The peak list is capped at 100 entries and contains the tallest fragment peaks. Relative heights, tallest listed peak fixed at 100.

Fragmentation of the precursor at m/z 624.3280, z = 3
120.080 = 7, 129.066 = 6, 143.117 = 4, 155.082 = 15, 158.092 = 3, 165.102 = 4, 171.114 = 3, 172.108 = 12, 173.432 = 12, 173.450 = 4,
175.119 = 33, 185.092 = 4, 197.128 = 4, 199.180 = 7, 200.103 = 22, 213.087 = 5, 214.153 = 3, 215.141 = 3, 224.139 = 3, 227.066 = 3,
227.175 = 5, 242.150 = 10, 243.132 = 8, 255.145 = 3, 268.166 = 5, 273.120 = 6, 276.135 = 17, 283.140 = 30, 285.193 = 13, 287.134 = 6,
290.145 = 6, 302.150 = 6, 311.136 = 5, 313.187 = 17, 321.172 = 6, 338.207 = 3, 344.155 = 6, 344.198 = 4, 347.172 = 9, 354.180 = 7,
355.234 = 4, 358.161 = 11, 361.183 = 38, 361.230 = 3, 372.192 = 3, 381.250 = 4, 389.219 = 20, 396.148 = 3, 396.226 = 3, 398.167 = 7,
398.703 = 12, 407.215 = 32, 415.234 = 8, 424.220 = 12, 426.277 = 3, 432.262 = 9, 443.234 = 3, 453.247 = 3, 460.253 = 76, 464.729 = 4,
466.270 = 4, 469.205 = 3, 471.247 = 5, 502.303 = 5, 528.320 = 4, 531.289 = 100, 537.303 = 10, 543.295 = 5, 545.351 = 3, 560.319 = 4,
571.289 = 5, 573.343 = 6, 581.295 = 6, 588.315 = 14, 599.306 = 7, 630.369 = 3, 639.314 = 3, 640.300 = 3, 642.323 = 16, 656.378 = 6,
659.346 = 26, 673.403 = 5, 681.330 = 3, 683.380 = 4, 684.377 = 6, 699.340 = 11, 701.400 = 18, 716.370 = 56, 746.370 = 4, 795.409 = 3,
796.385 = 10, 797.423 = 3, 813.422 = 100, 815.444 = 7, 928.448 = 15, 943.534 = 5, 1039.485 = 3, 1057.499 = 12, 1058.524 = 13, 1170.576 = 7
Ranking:
* AGALFQLLEDPGQAVADR - confident
Mods: none; Formula: C82H131N23O27; Theoretical neutral mass: 1869.9585 Da; Matched intensity: 78%; Bonds covered: 15 of 17; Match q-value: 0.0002; Source protein: Tubulin polyglutamylase complex subunit 1 (Tpgs1, Q99MS8); Organism: Mus musculus; Precursor neutral mass: 1869.962 Da; Residues the ladder does not order: A1-G2, A14-V15
Assigned peaks:
120.080 → imm. F
129.066 → b(2)
143.117 → internal AV-CO
155.082 → internal PG
158.092 → y(1)-NH3
171.114 → internal AV
172.108 → a(3)
175.119 → y(1)
185.092 → internal DP-CO
199.180 → internal LL-CO
200.103 → b(3)
213.087 → internal DP
215.141 → internal LE-CO
227.175 → internal LL
242.150 → internal QL
243.132 → internal LE
273.120 → y(2)-NH3
276.135 → internal FQ
283.140 → internal PGQ
285.193 → a(4)
290.145 → y(2)
313.187 → b(4)
321.172 → y(6)-H2O²⁺
344.155 → y(3)-NH3
354.180 → internal PGQA
355.234 → internal QLL
358.161 → internal LED
361.183 → y(3)
389.219 → internal LFQ
398.167 → internal DPGQ
398.703 → y(8)-NH3²⁺
407.215 → y(8)²⁺
432.262 → a(5)
453.247 → internal PGQAV
460.253 → b(5)
464.729 → y(9)²⁺
471.247 → internal LLED
502.303 → internal LFQL
531.289 → y(5)
560.319 → a(6)
571.289 → b(6)-NH3
588.315 → b(6)
659.346 → y(6)
673.403 → a(7)
684.377 → b(7)-NH3
699.340 → y(7)-NH3
701.400 → b(7)
716.370 → y(7)
795.409 → y(8)-H2O
813.422 → y(8)
928.448 → y(9)
943.534 → b(9)
1039.485 → y(10)-H2O
1057.499 → y(10)
1170.576 → y(11)

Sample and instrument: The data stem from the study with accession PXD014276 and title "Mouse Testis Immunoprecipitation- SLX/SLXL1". Sample origin: Mus musculus. Sample conditions: material: testis lysate; treatment: SLX/SLXL1 antibody immunoprecipitation. Protein cleavage by trypsin. MS2 fragmentation method: HCD.